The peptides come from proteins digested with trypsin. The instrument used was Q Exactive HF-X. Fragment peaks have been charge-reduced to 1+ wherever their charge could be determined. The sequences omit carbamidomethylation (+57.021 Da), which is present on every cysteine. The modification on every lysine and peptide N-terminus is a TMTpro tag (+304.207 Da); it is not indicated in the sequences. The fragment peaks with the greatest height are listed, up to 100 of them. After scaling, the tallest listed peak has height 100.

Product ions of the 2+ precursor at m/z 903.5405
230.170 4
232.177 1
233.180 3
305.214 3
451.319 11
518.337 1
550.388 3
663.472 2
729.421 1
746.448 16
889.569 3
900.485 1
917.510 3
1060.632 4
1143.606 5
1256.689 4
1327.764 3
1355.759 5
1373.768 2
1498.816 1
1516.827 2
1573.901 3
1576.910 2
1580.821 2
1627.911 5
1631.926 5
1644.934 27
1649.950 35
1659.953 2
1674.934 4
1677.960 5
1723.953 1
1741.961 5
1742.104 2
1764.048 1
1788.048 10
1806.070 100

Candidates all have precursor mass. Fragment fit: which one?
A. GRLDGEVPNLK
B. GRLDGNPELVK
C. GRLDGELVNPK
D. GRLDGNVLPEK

The answer is GRLDGNPELVK, option B.

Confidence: 0.99
Explained peaks: 305.214 cleaved tag, 451.319 y1, 518.337 b2, 550.388 y2, 663.472 y3, 729.421 b4-17, 746.448 b4, 889.569 y5, 900.485 b6-17, 917.510 b6, 1060.632 y7, 1143.606 b8, 1256.689 b9, 1327.764 a10, 1355.759 b10, 1806.070 precursor